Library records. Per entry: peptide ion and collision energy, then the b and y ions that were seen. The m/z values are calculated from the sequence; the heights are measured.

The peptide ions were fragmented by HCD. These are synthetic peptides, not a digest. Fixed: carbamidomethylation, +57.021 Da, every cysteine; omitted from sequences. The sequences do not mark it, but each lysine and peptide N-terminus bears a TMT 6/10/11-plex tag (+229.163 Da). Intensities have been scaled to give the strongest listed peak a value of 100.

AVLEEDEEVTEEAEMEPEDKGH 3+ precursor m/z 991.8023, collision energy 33
156.077	13	y(1)
301.207	7	b(1)
400.276	14	b(2)
456.243	43	y(6)²⁺
513.360	13	b(3)
570.356	28	y(3)
642.402	24	b(4)
650.806	4	y(9)²⁺
685.383	18	y(4)
771.445	26	b(5)
814.426	5	y(5)
886.472	44	b(6)
911.478	100	y(6)
1015.515	37	b(7)
1040.521	17	y(7)
1144.557	75	b(8)
1171.562	20	y(8)
1243.625	47	b(9)
1300.604	17	y(9)
1371.641	6	y(10)

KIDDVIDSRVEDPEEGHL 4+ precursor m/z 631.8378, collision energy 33
132.102	1	y(1)
269.161	15	y(2)
294.218	4	b(1)²⁺
326.182	9	y(3)
350.760	4	b(2)²⁺
408.273	18	b(3)²⁺
455.225	5	y(4)
465.787	27	b(4)²⁺
500.964	4	b(9)³⁺
515.321	9	b(5)²⁺
571.863	6	b(6)²⁺
577.001	4	b(11)³⁺
615.344	100	b(12)³⁺
629.376	97	b(7)²⁺
634.299	37	y(11)²⁺
647.695	3	b(13)³⁺
681.320	20	y(6)
690.709	18	b(14)³⁺
733.723	18	b(15)³⁺
752.730	53	b(16)³⁺
798.417	1	b(17)³⁺
922.512	5	b(12)²⁺
1035.560	1	b(14)²⁺

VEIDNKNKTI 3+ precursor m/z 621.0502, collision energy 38
233.150	3	y(2)
329.239	24	b(1)
458.281	29	b(2)
531.358	12	y(5)²⁺
571.365	9	b(3)
579.350	8	b(6)²⁺
588.379	100	y(6)²⁺
590.407	11	y(3)
636.372	9	b(7)²⁺
645.893	9	y(7)²⁺
686.392	65	b(4)
702.435	17	y(8)²⁺
704.450	12	y(4)
766.956	27	y(9)²⁺

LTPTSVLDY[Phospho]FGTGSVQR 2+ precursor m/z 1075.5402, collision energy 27
175.119	16	y(1)
303.178	5	y(2)
343.254	54	b(1)
444.302	100	b(2)
489.278	6	y(4)
546.299	9	y(5)
642.402	10	b(4)
647.347	4	y(6)
704.369	8	y(7)
729.434	9	b(5)
828.503	16	b(6)
851.437	6	y(8)
853.893	5	y(15)²⁺
904.417	7	y(16)²⁺
941.587	11	b(7)
1056.614	49	b(8)
1094.467	51	y(9)
1209.494	8	y(10)
1322.578	16	y(11)
1421.646	5	y(12)
1446.712	6	b(10)
1508.678	8	y(13)
1706.779	33	y(15)
1807.826	10	y(16)

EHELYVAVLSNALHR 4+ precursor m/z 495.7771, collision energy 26
156.593	1	y(2)²⁺
175.119	5	y(1)
213.135	2	y(3)²⁺
248.639	4	b(2)²⁺
305.675	5	y(5)²⁺
312.178	11	y(2)
313.161	22	b(3)²⁺
349.191	10	y(6)²⁺
359.213	2	b(1)
369.703	26	b(4)²⁺
405.733	9	y(7)²⁺
425.262	14	y(3)
451.234	26	b(5)²⁺
455.267	6	y(8)²⁺
490.785	19	y(9)²⁺
496.272	100	b(2)
500.769	29	b(6)²⁺
536.287	67	b(7)²⁺
540.320	12	y(10)²⁺
585.821	26	b(8)²⁺
610.342	13	y(5)
621.851	11	y(11)²⁺
625.314	8	b(3)
642.363	4	b(9)²⁺
678.393	5	y(12)²⁺
685.880	2	b(10)²⁺
697.374	19	y(6)
738.398	5	b(4)
742.915	1	y(13)²⁺
778.420	2	b(12)²⁺
810.458	6	y(7)
901.462	2	b(5)
909.526	1	y(8)
980.564	2	y(9)
1071.567	1	b(7)

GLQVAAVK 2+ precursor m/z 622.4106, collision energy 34
287.192	30	b(1)
376.276	97	y(1)
400.276	49	b(2)
475.344	38	y(2)
528.334	88	b(3)
546.381	54	y(3)
617.418	100	y(4)
627.403	67	b(4)
698.440	47	b(5)
716.487	46	y(5)
769.477	50	b(6)
844.545	30	y(6)
868.545	45	b(7)
957.629	10	y(7)

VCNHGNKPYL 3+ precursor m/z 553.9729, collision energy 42
132.102	2	y(1)
295.165	25	y(2)
329.239	39	b(1)
370.689	44	b(4)²⁺
392.218	16	y(3)
399.200	43	b(5)²⁺
456.221	31	b(6)²⁺
489.269	57	b(2)
603.312	100	b(3)
634.850	6	b(7)²⁺
740.371	9	b(4)
749.476	14	y(4)
797.393	4	b(5)
863.519	4	y(5)
911.435	12	b(6)
920.540	15	y(6)

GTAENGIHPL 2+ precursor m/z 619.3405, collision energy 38
229.155	82	y(2)
287.192	2	b(1)
366.214	12	y(3)
388.239	4	b(2)
459.276	8	b(3)
505.267	19	b(8)²⁺
553.793	3	b(9)²⁺
588.319	17	b(4)
702.362	12	b(5)
759.383	100	b(6)
872.468	88	b(7)
1009.526	12	b(8)

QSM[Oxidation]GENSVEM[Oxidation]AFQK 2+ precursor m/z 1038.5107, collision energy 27
358.229	86	b(1)
376.276	93	y(1)
445.261	34	b(2)
504.334	70	y(2)
592.296	25	b(3)
649.318	5	b(4)
651.403	52	y(3)
714.356	20	y(10)²⁺
722.440	30	y(4)
778.360	30	b(5)
869.475	27	y(5)
892.403	21	b(6)
979.435	19	b(7)
998.518	100	y(6)
1078.504	27	b(8)
1097.586	8	y(7)
1184.618	11	y(8)
1207.546	22	b(9)
1298.661	15	y(9)
1425.619	5	b(11)
1484.725	8	y(11)
1718.793	7	y(13)

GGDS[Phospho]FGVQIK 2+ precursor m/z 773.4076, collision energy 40
287.192	21	b(1)
344.213	14	b(2)
376.276	93	y(1)
387.258	22	y(5)²⁺
459.240	100	b(3)
489.360	41	y(2)
617.418	31	y(3)
716.487	6	y(4)
773.508	16	y(5)
920.577	6	y(6)
1057.455	2	b(8)